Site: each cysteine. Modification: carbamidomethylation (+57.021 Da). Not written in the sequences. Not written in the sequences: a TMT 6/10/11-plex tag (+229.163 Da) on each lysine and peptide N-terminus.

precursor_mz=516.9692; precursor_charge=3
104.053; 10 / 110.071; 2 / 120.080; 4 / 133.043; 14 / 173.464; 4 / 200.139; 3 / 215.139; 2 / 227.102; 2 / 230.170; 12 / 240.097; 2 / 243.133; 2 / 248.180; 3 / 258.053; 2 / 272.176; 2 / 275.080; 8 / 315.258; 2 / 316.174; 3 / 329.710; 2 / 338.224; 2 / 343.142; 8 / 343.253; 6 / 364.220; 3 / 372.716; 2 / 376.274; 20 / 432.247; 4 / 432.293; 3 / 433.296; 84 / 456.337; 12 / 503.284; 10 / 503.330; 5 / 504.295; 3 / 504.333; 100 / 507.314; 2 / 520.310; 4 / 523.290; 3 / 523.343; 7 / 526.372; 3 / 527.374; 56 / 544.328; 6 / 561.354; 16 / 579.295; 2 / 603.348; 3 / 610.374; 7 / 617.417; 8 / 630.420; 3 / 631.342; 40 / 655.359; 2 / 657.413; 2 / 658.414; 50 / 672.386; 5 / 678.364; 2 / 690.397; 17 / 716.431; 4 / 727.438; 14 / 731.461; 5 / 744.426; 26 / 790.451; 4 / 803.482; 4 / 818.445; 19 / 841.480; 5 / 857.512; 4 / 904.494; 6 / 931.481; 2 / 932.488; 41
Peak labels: 376.274 = y1 +K, 433.296 = y2 +G, 504.333 = y3 +A, 617.417 = y4 +I, 731.461 = y5 +N, 343.253 = b1 +I, 456.337 = b2 +I, 527.374 = b3 +A, 658.414 = b4 +M, 818.445 = b5 +C, 932.488 = b6 +N, 315.258 = a1, 630.420 = a4, 790.451 = a5, 904.494 = a6, 275.080 = int(CN), 104.053 = imm M, 133.043 = imm C(cam), 230.170 = whole tag
Best match: IIAMCNIAGK 99%
Formula: C62[13C]8H123N15[15N]2O17S2
Error: -4.9 ppm
Matched intensity: 64%
Cleavages seen: 9 of 9
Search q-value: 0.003
Precursor neutral mass: 1547.886 Da
Order not fixed by the main ion series: none

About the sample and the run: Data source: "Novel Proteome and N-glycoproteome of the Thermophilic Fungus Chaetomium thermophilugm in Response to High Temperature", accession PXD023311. This one is from Thermochaetoides thermophila. The sample: strain: CGMCC 3.17990; material: mycelium; medium: CCM medium; time: 3 days growth; temperature: 30, 50 and 55 °C mixed in one TMT set; fraction: 13. The digest was prepared with trypsin. Fragment spectra were generated by HCD and measured on Q Exactive Plus.